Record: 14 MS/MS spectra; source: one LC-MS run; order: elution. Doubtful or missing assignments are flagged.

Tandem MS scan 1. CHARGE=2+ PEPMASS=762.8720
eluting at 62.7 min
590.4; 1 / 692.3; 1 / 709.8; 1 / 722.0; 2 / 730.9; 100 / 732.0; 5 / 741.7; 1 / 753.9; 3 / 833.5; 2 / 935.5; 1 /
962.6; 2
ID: (+229.16)-SC(+57.02)IGGEEM(+15.99)LGAR (0.90)
Peak annotations:
- 753.9: p-H2O²⁺
- 833.5: b6

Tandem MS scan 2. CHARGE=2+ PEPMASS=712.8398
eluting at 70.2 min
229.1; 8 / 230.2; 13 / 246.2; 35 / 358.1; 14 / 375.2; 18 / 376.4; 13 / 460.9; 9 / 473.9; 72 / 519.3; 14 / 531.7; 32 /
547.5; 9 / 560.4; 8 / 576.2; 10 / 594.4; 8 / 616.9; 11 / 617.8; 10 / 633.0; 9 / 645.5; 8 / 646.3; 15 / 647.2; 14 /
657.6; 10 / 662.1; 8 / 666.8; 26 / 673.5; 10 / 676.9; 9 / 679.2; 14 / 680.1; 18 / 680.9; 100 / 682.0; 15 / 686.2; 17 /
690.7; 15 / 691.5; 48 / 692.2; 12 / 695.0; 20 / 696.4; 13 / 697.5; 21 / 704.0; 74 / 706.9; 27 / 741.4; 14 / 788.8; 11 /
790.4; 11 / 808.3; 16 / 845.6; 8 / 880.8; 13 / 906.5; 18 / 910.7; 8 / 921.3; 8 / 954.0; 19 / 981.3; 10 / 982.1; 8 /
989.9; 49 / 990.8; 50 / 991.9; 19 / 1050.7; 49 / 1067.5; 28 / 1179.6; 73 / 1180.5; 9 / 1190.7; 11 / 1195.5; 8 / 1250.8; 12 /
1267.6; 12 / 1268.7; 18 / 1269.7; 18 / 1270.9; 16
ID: (+229.16)-Q(+0.98)C(+57.02)GMTLEEAR (0.98)
Peak annotations:
- 229.1: y2-NH3
- 246.2: y2
- 375.2: y3
- 519.3: b2
- 576.2: b3
- 679.2: a4
- 704.0: p-H2O²⁺
- 790.4: b5-H2O
- 808.3: b5
- 906.5: y8
- 921.3: b6
- 1050.7: b7
- 1179.6: b8
- 1180.5: b8 iso1

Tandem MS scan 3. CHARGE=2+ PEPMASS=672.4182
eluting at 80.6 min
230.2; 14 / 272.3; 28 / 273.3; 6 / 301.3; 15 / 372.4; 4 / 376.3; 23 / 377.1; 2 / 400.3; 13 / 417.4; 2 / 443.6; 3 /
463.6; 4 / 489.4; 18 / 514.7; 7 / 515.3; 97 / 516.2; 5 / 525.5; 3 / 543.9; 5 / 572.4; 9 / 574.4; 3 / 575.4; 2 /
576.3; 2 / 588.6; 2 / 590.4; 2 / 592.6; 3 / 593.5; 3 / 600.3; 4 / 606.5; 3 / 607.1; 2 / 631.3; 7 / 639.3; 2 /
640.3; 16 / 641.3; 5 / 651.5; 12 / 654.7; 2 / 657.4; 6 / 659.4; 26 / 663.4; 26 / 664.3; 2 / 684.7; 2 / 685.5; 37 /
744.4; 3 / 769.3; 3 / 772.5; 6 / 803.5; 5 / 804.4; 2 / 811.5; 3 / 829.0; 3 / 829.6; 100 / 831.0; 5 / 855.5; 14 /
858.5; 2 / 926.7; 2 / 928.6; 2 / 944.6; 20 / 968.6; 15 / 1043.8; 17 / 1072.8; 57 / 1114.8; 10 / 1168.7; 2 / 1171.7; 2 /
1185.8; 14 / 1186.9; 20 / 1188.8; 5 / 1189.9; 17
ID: (+229.16)-AVDGSPVLK(+229.16) (0.99)
Peak annotations:
- 301.3: b1
- 372.4: a2
- 376.3: y1
- 400.3: b2
- 489.4: y2
- 515.3: b3
- 516.2: b3 iso1
- 572.4: b4
- 588.6: y3
- 659.4: b5
- 663.4: p-H2O²⁺
- 685.5: y4
- 772.5: y5
- 811.5: y6-H2O
- 829.6: y6
- 855.5: b7
- 944.6: y7
- 968.6: b8
- 1043.8: y8

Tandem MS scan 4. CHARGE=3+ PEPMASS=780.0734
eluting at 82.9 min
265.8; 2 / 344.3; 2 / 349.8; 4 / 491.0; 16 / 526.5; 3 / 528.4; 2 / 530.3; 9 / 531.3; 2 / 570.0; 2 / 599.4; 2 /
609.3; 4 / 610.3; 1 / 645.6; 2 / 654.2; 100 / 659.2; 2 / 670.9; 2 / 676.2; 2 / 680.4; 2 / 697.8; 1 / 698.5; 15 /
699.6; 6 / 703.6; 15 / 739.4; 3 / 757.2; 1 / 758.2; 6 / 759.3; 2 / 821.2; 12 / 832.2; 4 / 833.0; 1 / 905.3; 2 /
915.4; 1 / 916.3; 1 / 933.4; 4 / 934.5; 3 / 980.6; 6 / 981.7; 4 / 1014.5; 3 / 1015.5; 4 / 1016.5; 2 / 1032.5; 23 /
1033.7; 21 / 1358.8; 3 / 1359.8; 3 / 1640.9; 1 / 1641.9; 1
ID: NSGSC(+57.02)AVVSAVPASAPNAPAPGK(+229.16) (0.90)
Peak annotations:
- 265.8: y3²⁺
- 349.8: y5²⁺
- 491.0: y8²⁺
- 526.5: y9²⁺
- 530.3: y3
- 531.3: y3 iso1
- 654.2: y12²⁺
- 670.9: b15-H2O²⁺
- 698.5: y5
- 699.6: y5 iso1
- 703.6: y13²⁺
- 739.4: y14²⁺
- 821.2: b18²⁺
- 832.2: y16²⁺
- 933.4: b10
- 980.6: y8
- 981.7: y8 iso1
- 1014.5: b11-H2O
- 1015.5: b11-NH3
- 1016.5: b11-NH3 iso1
- 1032.5: b11
- 1358.8: b15
- 1359.8: b15 iso1

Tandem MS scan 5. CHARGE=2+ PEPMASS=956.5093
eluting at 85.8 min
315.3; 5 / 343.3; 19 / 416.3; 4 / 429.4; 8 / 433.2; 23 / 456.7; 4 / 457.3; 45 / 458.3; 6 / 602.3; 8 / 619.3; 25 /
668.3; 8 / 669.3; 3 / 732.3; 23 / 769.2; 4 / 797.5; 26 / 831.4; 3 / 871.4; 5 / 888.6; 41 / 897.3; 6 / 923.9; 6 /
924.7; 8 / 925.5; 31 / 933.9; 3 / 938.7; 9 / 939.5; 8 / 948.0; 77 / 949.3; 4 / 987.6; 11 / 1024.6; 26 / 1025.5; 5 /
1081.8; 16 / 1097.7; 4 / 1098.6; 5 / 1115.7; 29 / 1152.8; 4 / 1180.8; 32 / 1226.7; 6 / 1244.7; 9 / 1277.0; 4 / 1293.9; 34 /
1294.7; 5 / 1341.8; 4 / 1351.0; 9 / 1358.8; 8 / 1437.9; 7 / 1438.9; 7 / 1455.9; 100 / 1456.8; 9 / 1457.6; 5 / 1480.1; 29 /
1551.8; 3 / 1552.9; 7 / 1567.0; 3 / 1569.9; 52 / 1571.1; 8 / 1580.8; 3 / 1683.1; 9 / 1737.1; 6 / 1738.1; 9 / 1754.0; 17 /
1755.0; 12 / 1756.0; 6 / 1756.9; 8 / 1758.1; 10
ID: (+229.16)-LNPNEQVGVIGESGNR (0.99)
Peak annotations:
- 315.3: a1
- 343.3: b1
- 429.4: a2
- 433.2: y4
- 457.3: b2
- 458.3: b2 iso1
- 602.3: y6-NH3
- 619.3: y6
- 668.3: b4
- 669.3: b4 iso1
- 732.3: y7
- 797.5: b5
- 831.4: y8
- 871.4: y9-NH3
- 888.6: y9
- 925.5: b6
- 948.0: p-H2O²⁺
- 987.6: y10
- 1024.6: b7
- 1025.5: b7 iso1
- 1081.8: b8
- 1097.7: y11-H2O
- 1098.6: y11-NH3
- 1115.7: y11
- 1152.8: a9
- 1180.8: b9
- 1226.7: y12-H2O
- 1244.7: y12
- 1277.0: b10-NH3
- 1293.9: b10
- 1294.7: b10 iso1
- 1341.8: y13-NH3
- 1351.0: b11
- 1358.8: y13
- 1437.9: y14-H2O
- 1438.9: y14-NH3
- 1455.9: y14
- 1456.8: y14 iso1
- 1480.1: b12
- 1551.8: y15-H2O
- 1552.9: y15-NH3
- 1567.0: b13
- 1569.9: y15
- 1571.1: y15 iso1
- 1738.1: b15

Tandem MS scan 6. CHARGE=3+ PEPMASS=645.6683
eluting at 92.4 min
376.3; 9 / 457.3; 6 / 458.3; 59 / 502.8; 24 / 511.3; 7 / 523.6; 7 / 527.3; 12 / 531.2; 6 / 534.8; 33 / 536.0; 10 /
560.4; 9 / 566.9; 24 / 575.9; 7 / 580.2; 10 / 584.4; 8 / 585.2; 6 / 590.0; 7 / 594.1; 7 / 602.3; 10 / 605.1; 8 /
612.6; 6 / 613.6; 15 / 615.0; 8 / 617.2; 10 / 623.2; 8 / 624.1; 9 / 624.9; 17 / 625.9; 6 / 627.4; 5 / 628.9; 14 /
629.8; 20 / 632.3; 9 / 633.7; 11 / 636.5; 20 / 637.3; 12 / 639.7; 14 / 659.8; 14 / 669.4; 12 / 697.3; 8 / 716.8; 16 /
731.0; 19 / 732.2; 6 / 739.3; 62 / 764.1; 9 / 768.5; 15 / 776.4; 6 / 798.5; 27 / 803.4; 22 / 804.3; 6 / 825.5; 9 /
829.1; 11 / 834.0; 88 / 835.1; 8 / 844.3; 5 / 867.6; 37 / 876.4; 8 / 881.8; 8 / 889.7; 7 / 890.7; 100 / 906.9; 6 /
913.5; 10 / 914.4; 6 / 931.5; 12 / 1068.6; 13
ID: (+229.16)-IDPNVVHQADNYAIH (0.99)
Peak annotations:
- 457.3: y8-H2O²⁺
- 458.3: b2
- 502.8: b7²⁺
- 527.3: a3
- 534.8: y9²⁺
- 566.9: b8²⁺
- 584.4: y10²⁺
- 602.3: b9²⁺
- 617.2: y5
- 639.7: p-H2O³⁺
- 659.8: b10²⁺
- 669.4: b4
- 716.8: b11²⁺
- 739.3: y13²⁺
- 768.5: b5
- 798.5: b12²⁺
- 803.4: y7
- 804.3: y7 iso1
- 834.0: b13²⁺
- 867.6: b6
- 890.7: b14²⁺
- 913.5: y8-H2O
- 931.5: y8
- 1068.6: y9

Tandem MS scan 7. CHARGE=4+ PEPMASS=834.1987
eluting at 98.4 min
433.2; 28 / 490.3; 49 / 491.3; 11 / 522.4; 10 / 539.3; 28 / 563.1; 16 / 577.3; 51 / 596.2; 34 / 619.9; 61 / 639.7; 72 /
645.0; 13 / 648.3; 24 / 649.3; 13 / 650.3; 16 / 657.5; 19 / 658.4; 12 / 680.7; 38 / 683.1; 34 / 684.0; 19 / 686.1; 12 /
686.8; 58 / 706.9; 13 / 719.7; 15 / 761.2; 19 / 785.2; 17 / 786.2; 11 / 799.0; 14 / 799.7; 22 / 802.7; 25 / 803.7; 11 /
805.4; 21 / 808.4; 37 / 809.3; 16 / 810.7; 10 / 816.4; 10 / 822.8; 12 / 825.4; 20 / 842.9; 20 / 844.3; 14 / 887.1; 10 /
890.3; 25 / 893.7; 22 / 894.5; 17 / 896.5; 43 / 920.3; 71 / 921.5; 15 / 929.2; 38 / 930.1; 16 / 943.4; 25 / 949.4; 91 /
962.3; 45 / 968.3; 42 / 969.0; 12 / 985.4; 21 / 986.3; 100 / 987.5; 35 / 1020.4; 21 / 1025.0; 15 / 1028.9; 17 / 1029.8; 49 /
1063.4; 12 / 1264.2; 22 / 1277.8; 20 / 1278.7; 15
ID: (+229.16)-EQLGAALC(+57.02)SEALVARLFPVGTNHQDLHR with an M+2 precursor (0.50)
Peak annotations:
- 522.4: y4-H2O
- 539.3: y9²⁺
- 650.3: y5-H2O
- 657.5: b4
- 805.4: y6
- 949.4: y26³⁺
- 1020.4: y8
- 1264.2: b22²⁺

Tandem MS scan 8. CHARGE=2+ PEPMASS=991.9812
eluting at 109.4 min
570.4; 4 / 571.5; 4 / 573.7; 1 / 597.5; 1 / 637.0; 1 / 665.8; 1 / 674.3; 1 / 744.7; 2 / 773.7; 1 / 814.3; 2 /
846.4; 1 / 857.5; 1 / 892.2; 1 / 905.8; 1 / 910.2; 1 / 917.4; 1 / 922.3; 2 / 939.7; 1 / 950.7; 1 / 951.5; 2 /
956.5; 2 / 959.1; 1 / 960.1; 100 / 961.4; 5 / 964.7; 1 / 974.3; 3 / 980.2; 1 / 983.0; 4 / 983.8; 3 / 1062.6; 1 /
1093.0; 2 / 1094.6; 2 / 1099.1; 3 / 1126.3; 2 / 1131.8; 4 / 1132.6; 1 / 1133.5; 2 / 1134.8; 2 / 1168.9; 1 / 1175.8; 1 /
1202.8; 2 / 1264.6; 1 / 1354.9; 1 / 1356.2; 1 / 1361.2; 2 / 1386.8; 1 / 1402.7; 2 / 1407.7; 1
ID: (+229.16)-PVGNFLSEEEAM(+15.99)QMR (0.40) or (+229.16)-PVGNFLSEEEAMQM(+15.99)R (0.25)
Peak annotations, assuming the first:
- 983.0: p-H2O²⁺
- 1402.7: b11

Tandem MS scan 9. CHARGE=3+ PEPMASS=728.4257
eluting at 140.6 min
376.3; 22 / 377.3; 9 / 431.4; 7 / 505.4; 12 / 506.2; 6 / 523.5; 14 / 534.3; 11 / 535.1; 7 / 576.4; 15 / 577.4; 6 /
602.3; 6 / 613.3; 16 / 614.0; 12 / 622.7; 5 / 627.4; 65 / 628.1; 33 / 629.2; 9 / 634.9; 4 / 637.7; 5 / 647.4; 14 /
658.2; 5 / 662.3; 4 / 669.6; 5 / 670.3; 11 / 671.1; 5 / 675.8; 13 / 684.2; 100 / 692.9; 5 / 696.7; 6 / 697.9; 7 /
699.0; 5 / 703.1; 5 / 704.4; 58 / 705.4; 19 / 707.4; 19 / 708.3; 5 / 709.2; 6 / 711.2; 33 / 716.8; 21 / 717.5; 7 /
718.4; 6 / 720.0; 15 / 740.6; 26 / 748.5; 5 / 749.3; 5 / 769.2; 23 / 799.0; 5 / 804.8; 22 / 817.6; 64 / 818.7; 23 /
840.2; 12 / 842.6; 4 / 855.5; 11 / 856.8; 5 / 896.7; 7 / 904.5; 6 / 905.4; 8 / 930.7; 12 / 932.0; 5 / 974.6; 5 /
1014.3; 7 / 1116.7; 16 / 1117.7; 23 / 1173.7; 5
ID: (+229.16)-N(+0.98)AGFQLLAAHILGAAEK(+229.16) (0.50) or (+229.16)-NAGFQ(+0.98)LLAAHILGAAEK(+229.16) (0.45)
Peak annotations, assuming the first:
- 376.3: y1
- 505.4: y2
- 506.2: y2 iso1
- 523.5: b8²⁺
- 534.3: y8²⁺
- 576.4: y3
- 577.4: y3 iso1
- 602.3: b4-H2O
- 614.0: y16³⁺
- 627.4: b10²⁺
- 647.4: y4
- 684.2: b11²⁺
- 704.4: y5
- 705.4: y5 iso1
- 740.6: b12²⁺
- 748.5: b5
- 769.2: b13²⁺
- 804.8: b14²⁺
- 817.6: y6
- 818.7: y6 iso1
- 840.2: b15²⁺
- 904.5: b16²⁺
- 930.7: y7
- 974.6: b7
- 1116.7: b9

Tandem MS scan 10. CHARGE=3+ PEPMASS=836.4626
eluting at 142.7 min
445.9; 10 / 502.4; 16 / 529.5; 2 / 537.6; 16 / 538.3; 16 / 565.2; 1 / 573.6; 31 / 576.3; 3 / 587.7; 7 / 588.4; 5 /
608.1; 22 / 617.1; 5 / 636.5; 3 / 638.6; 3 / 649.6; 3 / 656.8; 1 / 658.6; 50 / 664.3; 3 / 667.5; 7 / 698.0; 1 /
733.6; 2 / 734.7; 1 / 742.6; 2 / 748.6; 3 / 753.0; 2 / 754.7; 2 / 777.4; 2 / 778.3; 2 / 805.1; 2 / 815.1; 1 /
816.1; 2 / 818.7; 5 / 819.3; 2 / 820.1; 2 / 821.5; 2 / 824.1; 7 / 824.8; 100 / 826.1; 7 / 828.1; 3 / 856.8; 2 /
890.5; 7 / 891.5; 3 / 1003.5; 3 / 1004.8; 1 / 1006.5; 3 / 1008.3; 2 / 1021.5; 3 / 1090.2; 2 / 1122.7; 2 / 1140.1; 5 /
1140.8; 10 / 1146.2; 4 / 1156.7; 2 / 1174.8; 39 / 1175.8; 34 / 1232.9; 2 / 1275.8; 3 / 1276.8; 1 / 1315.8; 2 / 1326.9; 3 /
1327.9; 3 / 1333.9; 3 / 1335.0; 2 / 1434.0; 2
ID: (+229.16)-QFASNLIAASTPAPLEVTHTPL (0.90)
Peak annotations:
- 445.9: b6²⁺
- 502.4: b7²⁺
- 538.3: b8²⁺
- 573.6: b9²⁺
- 576.3: b3
- 608.1: b10-H2O²⁺
- 638.6: y12²⁺
- 658.6: b11-H2O²⁺
- 753.0: y15²⁺
- 890.5: b6
- 891.5: b6 iso1
- 1003.5: b7
- 1006.5: y9
- 1140.1: b20²⁺
- 1156.7: y11-H2O
- 1174.8: y11
- 1175.8: y11 iso1
- 1232.9: b10
- 1275.8: y12
- 1276.8: y12 iso1
- 1315.8: b11-H2O
- 1333.9: b11
- 1335.0: b11 iso1

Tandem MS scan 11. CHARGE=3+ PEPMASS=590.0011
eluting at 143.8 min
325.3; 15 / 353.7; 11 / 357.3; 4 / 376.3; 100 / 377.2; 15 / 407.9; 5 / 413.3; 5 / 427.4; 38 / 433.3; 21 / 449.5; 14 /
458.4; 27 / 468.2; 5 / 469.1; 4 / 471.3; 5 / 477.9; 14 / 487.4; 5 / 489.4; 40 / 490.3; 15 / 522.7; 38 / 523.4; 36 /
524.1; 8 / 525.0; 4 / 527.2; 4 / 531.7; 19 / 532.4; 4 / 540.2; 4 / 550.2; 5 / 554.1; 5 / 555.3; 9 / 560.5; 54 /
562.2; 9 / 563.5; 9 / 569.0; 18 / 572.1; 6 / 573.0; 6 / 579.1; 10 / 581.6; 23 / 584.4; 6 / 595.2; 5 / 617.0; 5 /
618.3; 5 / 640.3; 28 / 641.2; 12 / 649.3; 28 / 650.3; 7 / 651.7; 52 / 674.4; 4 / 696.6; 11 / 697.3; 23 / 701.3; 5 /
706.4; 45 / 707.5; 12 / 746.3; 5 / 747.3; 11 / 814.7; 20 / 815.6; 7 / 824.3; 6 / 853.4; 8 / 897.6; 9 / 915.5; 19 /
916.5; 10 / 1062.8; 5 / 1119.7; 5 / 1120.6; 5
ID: (+229.16)-AWVDITFGC(+57.02)LK(+229.16) (0.99)
Peak annotations:
- 325.3: y3²⁺
- 353.7: y4²⁺
- 376.3: y1
- 377.2: y1 iso1
- 407.9: b5²⁺
- 427.4: y5²⁺
- 449.5: b6-H2O²⁺
- 458.4: b6²⁺
- 477.9: y6²⁺
- 487.4: b2
- 489.4: y2
- 490.3: y2 iso1
- 522.7: b7-H2O²⁺
- 531.7: b7²⁺
- 560.5: b8²⁺
- 640.3: b9²⁺
- 649.3: y3
- 650.3: y3 iso1
- 697.3: b10²⁺
- 701.3: b4
- 706.4: y4
- 707.5: y4 iso1
- 853.4: y5
- 915.5: b6
- 916.5: b6 iso1
- 1119.7: b8

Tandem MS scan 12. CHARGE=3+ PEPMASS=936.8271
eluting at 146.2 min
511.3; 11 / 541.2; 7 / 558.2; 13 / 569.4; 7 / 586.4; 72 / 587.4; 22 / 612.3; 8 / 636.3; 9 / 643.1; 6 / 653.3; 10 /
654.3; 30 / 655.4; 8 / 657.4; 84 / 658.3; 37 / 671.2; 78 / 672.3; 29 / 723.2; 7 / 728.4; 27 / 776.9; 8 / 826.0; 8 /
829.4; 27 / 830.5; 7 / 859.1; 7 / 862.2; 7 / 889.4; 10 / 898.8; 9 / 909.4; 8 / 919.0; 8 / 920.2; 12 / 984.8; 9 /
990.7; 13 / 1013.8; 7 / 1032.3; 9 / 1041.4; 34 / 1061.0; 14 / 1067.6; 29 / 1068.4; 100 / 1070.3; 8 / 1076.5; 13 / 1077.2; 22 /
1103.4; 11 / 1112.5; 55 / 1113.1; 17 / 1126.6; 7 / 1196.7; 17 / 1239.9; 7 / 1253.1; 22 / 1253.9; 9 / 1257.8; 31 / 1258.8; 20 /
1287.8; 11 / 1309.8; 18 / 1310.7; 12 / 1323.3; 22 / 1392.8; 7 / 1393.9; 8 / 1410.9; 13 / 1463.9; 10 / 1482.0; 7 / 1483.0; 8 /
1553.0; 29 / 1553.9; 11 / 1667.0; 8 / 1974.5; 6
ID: NEATAAIPTSTSLPAPTTAALTAAPALSAQ (0.90)
Peak annotations:
- 541.2: b6-NH3
- 558.2: b6
- 569.4: y6-NH3
- 586.4: y6
- 587.4: y6 iso1
- 653.3: b7-H2O
- 654.3: b7-NH3
- 655.4: b7-NH3 iso1
- 657.4: y7
- 658.3: y7 iso1
- 671.2: b7
- 672.3: b7 iso1
- 728.4: y8
- 829.4: y9
- 830.5: y9 iso1
- 889.4: b19-H2O²⁺
- 898.8: b19²⁺
- 990.7: b21²⁺
- 1032.3: b22-H2O²⁺
- 1041.4: b22²⁺
- 1067.6: y12-NH3 or b23-H2O²⁺
- 1076.5: b23²⁺
- 1112.5: b24²⁺
- 1126.6: b12-H2O
- 1253.1: b27²⁺
- 1257.8: b13
- 1258.8: b13 iso1

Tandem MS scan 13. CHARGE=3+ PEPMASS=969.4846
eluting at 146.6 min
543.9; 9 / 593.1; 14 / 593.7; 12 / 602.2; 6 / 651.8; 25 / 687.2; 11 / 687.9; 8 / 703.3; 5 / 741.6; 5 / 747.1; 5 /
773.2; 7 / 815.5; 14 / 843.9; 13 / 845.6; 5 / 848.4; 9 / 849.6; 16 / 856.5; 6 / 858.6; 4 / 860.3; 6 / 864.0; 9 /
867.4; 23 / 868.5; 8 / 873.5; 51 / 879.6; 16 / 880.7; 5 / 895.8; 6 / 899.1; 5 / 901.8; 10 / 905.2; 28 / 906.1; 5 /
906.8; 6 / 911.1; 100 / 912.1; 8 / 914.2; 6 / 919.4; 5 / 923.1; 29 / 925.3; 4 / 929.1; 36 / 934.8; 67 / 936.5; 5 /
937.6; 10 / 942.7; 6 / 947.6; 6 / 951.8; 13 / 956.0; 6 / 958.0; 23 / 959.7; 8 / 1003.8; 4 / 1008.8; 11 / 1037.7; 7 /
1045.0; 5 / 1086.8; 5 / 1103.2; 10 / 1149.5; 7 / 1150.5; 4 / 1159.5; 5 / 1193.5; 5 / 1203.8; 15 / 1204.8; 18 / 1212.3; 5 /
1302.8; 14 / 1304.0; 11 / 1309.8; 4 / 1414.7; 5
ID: (+229.16)-VADPEYVTVVAQQQSGNGMLNDAIAS (0.60)
Peak annotations:
- 703.3: y7
- 815.5: b13²⁺
- 879.6: b14²⁺
- 923.1: b15²⁺
- 951.8: b16²⁺
- 1008.8: b17²⁺
- 1149.5: y12
- 1150.5: y12 iso1
- 1203.8: b9
- 1302.8: b10
- 1304.0: b10 iso1

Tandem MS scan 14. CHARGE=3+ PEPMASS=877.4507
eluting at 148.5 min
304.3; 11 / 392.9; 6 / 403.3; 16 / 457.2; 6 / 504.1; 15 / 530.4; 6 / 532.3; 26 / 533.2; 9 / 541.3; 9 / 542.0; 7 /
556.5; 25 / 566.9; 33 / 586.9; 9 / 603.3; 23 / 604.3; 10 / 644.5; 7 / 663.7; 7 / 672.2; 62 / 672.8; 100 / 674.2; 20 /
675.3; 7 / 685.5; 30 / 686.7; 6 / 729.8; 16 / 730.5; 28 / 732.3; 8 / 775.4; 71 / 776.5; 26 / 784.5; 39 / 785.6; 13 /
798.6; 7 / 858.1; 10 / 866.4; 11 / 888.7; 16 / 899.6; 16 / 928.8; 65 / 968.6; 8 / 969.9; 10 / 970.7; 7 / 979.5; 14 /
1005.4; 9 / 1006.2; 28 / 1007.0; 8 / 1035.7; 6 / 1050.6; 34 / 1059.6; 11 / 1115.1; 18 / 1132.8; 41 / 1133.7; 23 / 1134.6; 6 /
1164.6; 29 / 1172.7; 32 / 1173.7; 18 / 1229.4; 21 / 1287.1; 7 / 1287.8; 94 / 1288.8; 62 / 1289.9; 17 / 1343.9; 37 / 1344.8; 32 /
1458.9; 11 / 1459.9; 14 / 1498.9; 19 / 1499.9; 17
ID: (+229.16)-NLVEVDC(+57.02)LDPNPFITAAEVER (0.99)
Peak annotations:
- 304.3: y2
- 392.9: b5²⁺
- 403.3: y3
- 457.2: b2
- 530.4: b7²⁺
- 532.3: y4
- 533.2: y4 iso1
- 556.5: b3
- 566.9: y10²⁺
- 603.3: y5
- 604.3: y5 iso1
- 644.5: b9²⁺
- 663.7: y12-H2O²⁺
- 672.8: y12²⁺
- 674.2: y6
- 675.3: y6 iso1
- 685.5: b4
- 686.7: b4 iso1
- 729.8: y13²⁺
- 775.4: y7
- 776.5: y7 iso1
- 784.5: b5
- 785.6: b5 iso1
- 798.6: b12²⁺
- 866.4: y15²⁺
- 888.7: y8
- 899.6: b6
- 928.8: b14²⁺
- 1035.7: y9
- 1059.6: b7
- 1132.8: y10
- 1133.7: y10 iso1
- 1172.7: b8
- 1173.7: b8 iso1
- 1287.8: b9
- 1288.8: b9 iso1
- 1343.9: y12
- 1344.8: y12 iso1
- 1458.9: y13
- 1498.9: b11
- 1499.9: b11 iso1

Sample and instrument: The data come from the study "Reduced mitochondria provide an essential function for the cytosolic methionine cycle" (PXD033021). The biological source of the sample is Paratrimastix pyriformis. The study maps the subcellular proteome of the free-living anaerobic flagellate Paratrimastix pyriformis, which has reduced mitochondria, using LOPIT. Differential centrifugation fractions were TMT-labelled, pooled into one multiplex and split into high-pH reversed-phase fractions, to assign proteins to organelles including those of one-carbon folate metabolism. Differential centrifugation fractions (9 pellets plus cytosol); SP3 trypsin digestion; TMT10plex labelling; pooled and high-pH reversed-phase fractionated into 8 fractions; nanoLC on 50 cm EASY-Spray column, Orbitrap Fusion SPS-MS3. Enzyme: trypsin. Instrument and fragmentation method: Orbitrap Fusion, CID. Expect fragment mass errors of up to 0.5 m/z.